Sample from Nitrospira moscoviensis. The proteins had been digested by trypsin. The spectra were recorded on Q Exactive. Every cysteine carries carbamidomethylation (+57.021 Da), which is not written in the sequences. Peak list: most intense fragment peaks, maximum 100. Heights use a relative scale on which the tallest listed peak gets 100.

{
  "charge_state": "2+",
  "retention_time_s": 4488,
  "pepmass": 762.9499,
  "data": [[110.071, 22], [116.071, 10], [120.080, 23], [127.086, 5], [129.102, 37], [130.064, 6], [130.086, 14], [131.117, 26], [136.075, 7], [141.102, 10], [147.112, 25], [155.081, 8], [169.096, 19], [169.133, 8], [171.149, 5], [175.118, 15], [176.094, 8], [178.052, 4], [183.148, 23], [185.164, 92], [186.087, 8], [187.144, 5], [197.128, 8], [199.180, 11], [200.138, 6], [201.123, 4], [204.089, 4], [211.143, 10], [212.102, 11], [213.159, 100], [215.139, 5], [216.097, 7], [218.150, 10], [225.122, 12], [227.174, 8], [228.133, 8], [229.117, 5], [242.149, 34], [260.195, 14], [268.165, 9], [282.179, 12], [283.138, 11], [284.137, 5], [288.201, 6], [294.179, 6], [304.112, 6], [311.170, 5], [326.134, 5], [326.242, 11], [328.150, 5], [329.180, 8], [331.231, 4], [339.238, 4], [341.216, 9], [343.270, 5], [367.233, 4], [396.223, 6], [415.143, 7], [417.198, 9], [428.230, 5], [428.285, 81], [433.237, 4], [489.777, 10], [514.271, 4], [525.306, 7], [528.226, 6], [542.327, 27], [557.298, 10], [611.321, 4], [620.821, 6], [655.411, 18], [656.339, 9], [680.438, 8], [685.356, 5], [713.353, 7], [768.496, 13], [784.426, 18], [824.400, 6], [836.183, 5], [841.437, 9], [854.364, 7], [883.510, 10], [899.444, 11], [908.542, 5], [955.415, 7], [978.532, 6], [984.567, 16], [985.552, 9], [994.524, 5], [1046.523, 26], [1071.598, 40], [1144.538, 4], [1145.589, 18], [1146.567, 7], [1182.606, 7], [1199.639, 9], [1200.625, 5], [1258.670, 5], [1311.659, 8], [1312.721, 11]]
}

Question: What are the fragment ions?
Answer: 147.112 is y1 | 260.195 is y2 | 331.231 is y3 | 428.285 is y4 | 542.327 is y5 | 655.411 is y6 | 768.496 is y7 | 883.510 is y8 | 984.567 is y9 | 1071.598 is y10 | 213.159 is b2 | 326.242 is b3 | 129.102 is y1-H2O | 130.086 is y1-NH3 | 525.306 is y5-NH3 | 185.164 is a2 | 282.179 is int(PAL) | 283.138 is int(NPA) | 304.112 is int(STD) | 311.170 is int(LQS-H2O) | 329.180 is int(LQS) | 341.216 is int(VLQ) | 396.223 is int(LNPA) | 417.198 is int(STDL)

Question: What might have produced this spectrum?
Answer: {"LVLQSTDLLNPALK": "99%"}

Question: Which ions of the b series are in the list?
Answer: b2 and b3.

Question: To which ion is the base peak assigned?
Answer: The ion b2 gives the peak at m/z 213.159; it corresponds to the first 2 residues (LV), charge 1+.

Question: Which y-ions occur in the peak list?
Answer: y1, y2, y3, y4, y5, y6, y7, y8, y9 and y10.